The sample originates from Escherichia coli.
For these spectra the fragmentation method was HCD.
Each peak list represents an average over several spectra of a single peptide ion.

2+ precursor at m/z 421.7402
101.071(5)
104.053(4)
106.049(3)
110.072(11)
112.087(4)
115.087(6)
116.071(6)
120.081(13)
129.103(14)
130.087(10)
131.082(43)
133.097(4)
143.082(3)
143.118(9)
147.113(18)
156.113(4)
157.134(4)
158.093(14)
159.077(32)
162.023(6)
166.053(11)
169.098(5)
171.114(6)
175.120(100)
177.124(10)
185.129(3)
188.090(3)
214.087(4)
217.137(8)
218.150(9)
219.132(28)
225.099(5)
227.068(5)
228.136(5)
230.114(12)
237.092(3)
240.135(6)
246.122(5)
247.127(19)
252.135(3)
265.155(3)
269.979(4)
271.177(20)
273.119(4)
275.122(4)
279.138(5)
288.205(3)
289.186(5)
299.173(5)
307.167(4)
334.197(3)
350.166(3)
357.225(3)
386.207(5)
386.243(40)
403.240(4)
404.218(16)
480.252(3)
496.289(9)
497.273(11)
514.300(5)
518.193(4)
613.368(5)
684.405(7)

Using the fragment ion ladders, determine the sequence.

With a charge of 2+, the precursor at m/z 421.7402 amounts to 841.466 Da as a neutral molecule.

We read the y series from the C-terminus, starting from water plus a proton (19.018):
y1 147.113: +128.095 = K
y2 218.150: +71.037 = A
y3 289.186: +71.036 = A
y4 386.243: +97.057 = P
y5 514.300: +128.057 = Q
y6 613.368: +99.068 = V
y7 684.405: +71.037 = A
Last y -> MH+ (whole peptide): 158.07 = a gap, perhaps A + S, or G + T

b series from the N-terminal end, starting value H+ (1.007):
b2 159.077: +158.070 = a gap, perhaps A + S, or G + T
b3 230.114: +71.037 = A

The steps fix [158.070 Da]AVQPAAK, where a mass stands for residues that they leave open.

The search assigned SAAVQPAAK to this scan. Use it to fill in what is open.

The gap of 158.070 is SA, calculated 158.069.
The whole peptide comes to 841.466 Da, against 841.466 measured.

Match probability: 0.99
Annotated peaks:
m/z 101.071: Q immonium
m/z 129.103: y(1)-18
m/z 130.087: y(1)-17
m/z 131.082: a(2)
m/z 147.113: y(1)
m/z 159.077: b(2)
m/z 218.150: y(2)
m/z 230.114: b(3)
m/z 240.135: int PAA
m/z 271.177: y(3)-18
m/z 289.186: y(3)
m/z 299.173: int AVQ
m/z 334.197: y(7)-17(2+)
m/z 386.243: y(4)
m/z 497.273: y(5)-17
m/z 514.300: y(5)
m/z 613.368: y(6)
m/z 684.405: y(7)